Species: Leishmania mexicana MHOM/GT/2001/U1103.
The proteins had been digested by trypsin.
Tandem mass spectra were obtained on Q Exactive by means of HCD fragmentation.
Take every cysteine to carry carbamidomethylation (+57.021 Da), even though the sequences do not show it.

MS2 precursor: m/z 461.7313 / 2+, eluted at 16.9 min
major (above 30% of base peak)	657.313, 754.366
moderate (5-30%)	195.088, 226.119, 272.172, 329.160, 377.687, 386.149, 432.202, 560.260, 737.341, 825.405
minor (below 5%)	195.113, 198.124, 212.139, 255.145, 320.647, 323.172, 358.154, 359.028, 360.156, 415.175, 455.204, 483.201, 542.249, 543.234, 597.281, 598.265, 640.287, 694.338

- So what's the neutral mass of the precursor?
  With 1.00728 as the proton mass, (m/z − 1.00728) × 2 = 921.448 Da.

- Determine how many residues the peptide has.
  A total of 8 residues.

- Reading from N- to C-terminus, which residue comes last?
  Arginine [R].

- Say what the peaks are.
  195.11 = internal PP, 198.12 = internal PQ-CO, 226.12 = internal PQ, 255.15 = y2-NH3, 272.17 = y2, 320.65 = y5-NH3 2+, 323.17 = internal PPQ, 329.16 = y5 2+, 377.69 = y6 2+, 386.15 = internal PQC, 415.18 = y3-NH3, 432.20 = y3, 483.20 = internal PPQC, 542.25 = y4-H2O, 543.23 = y4-NH3, 560.26 = y4, 640.29 = y5-NH3, 657.31 = y5, 737.34 = y6-NH3, 754.37 = y6, 825.41 = y7

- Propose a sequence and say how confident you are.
  PAPPQCPR, 99%

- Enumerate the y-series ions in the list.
  y2, y3, y4, y5, y6 and y7.

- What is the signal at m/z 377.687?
  m/z 377.687: y6 2+, the last 6 residues (PPQCPR), charge 2+.

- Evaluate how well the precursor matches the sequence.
  The m/z should be 461.7318 in theory, so the error is -1.1 ppm.